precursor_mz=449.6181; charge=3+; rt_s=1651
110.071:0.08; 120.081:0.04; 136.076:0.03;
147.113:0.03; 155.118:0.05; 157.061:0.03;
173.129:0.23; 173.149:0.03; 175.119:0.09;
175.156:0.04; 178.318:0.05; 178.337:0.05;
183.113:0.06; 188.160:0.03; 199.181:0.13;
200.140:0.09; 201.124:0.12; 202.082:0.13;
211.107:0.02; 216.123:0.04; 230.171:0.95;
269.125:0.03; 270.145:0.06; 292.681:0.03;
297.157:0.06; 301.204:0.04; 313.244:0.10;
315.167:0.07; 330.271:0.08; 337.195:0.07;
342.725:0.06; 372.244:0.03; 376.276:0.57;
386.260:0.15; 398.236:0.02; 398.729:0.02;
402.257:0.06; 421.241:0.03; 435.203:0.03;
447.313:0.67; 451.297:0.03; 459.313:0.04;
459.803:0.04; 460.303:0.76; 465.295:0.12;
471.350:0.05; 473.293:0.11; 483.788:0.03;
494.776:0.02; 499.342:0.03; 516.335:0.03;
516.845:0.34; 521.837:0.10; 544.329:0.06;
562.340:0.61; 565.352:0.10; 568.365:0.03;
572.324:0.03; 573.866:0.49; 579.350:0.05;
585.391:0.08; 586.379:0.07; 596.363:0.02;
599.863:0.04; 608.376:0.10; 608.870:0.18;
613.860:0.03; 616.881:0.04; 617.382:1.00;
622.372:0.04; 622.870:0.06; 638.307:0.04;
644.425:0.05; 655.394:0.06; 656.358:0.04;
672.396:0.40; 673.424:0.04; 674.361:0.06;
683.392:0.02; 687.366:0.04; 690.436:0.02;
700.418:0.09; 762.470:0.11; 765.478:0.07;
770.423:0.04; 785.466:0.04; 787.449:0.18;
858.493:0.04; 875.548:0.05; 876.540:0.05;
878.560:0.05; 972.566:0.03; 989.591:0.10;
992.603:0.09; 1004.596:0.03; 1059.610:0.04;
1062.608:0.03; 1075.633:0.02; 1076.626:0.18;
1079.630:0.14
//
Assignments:
* 173.129 = a2
* 183.113 = b2-H2O
* 201.124 = b2
* 202.082 = internal SN
* 230.171 = cleaved tag
* 297.157 = b3-H2O
* 315.167 = b3
* 376.276 = y1
* 447.313 = y2
* 451.297 = y4-H2O++
* 460.303 = y4++
* 471.350 = internal LK[TMT6plex]
* 473.293 = internal K[TMT6plex]D
* 516.845 = y5++
* 544.329 = y3-H2O
* 562.340 = y3
* 565.352 = y6-NH3++
* 573.866 = y6++
* 585.391 = internal NLK[TMT6plex]
* 586.379 = internal LK[TMT6plex]D
* 608.376 = y7-H2O++
* 608.870 = y7-NH3++
* 617.382 = y7++
* 700.418 = internal NLK[TMT6plex]D
What it could be:
1. ISNLK[TMT6plex]DAK[TMT6plex]: high
Modified residues: a TMT 6/10/11-plex tag on K5 and a TMT 6/10/11-plex tag on K8; Formula: C54[13C]8H109N13[15N]2O17; Error: -0.8 ppm; Explained intensity: 61%; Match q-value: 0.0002; Neutral mass: 1345.832 Da; Order taken from the database: none

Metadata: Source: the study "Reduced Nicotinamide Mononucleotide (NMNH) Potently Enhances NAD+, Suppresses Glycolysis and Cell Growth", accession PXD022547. Taxon: Homo sapiens. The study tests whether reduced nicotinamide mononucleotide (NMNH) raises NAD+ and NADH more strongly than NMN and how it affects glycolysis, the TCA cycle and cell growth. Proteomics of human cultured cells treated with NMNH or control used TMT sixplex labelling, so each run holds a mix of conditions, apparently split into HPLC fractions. Recorded for this sample: material: cultured cells. Protease for the digest: trypsin. Spectra were recorded on Orbitrap Fusion Lumos using HCD fragmentation.